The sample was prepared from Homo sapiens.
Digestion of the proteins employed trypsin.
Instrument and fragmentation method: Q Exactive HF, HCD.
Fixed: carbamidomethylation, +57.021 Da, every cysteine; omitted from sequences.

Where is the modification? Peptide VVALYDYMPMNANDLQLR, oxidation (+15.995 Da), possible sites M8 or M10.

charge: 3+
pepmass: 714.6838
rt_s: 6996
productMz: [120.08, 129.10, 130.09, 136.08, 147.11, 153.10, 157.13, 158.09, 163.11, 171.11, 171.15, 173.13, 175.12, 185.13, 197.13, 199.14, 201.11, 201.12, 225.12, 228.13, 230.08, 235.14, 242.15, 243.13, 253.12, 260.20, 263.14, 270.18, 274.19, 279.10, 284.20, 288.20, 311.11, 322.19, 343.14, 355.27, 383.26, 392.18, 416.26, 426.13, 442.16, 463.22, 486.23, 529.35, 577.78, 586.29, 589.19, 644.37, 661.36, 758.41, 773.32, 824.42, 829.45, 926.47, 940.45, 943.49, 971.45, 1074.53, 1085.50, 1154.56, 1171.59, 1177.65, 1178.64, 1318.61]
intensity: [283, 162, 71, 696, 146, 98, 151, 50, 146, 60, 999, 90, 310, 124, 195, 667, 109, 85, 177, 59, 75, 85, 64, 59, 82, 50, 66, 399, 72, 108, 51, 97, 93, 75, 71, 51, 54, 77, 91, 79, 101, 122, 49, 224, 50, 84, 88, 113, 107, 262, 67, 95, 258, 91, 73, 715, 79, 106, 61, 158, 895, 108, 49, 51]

It is M8, and not M10, that fits y10 2+ at 586.29, y9 at 1074.53 and y10 at 1171.59. The position is M8, as in VVALYDYM(ox)PMNANDLQLR.

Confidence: very strong
Ions assigned: 136.08 -> imm(Y), 157.13 -> int. AL-CO, 158.09 -> y1-NH3, 171.11 -> int. VA, 171.15 -> a2, 175.12 -> y1, 185.13 -> int. AL, 199.14 -> b2, 242.15 -> int. LQ, 270.18 -> b3, 279.10 -> int. YD, 284.20 -> int. VAL, 288.20 -> y2, 311.11 -> int. YM(ox), 343.14 -> int. PMN, 355.27 -> a4, 383.26 -> b4, 392.18 -> int. LYD, 416.26 -> y3, 426.13 -> int. DYM(ox), 442.16 -> int. YDY, 463.22 -> int. ALYD, 529.35 -> y4, 577.78 -> y10-NH3 2+, 586.29 -> y10 2+, 589.19 -> int. YDYM(ox), 644.37 -> y5, 661.36 -> b6, 758.41 -> y6, 824.42 -> b7, 829.45 -> y7, 926.47 -> y8-NH3, 943.49 -> y8, 971.45 -> b8, 1074.53 -> y9, 1154.56 -> y10-NH3, 1171.59 -> y10, 1318.61 -> y11